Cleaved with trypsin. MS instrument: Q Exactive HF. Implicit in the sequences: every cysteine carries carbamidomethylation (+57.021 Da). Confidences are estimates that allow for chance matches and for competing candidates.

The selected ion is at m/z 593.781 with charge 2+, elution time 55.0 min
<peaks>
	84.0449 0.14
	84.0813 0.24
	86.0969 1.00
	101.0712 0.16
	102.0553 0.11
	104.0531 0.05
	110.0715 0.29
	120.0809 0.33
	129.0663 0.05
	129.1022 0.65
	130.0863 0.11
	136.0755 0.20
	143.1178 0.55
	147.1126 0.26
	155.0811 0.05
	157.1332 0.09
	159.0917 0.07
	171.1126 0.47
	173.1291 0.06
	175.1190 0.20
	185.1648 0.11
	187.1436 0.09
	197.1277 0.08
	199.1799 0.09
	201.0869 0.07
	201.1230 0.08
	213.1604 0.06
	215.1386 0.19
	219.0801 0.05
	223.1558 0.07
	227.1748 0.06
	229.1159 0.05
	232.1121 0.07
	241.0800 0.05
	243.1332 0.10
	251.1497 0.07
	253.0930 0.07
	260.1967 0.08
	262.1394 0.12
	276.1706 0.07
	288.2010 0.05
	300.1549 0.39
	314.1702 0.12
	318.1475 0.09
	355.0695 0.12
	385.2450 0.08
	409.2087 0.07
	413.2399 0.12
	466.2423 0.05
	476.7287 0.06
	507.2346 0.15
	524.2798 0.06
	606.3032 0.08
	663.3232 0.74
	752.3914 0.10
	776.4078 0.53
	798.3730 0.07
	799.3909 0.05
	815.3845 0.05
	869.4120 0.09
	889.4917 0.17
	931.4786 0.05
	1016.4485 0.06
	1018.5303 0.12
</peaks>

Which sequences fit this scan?
GIM[+15.9949]ANFQFKD
Confidence in the match: 0.99
Also possible: none

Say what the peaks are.
y2 (262.1394); y3 (409.2087); y6 (798.3730); y7 (869.4120); y8 (1016.4485); b2 (171.1126); b3 (318.1475); a2 (143.1178); imm. Q-17 (84.0449); imm. K-17 (84.0813); imm. L/I (86.0969); imm. Q (101.0712); imm. M (104.0531); imm. F (120.0809)

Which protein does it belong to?
non-specific serine/threonine protein kinase (A0A7M7QMB5), residues 1422 to 1431; the same sequence is also encoded elsewhere (other genes: 2).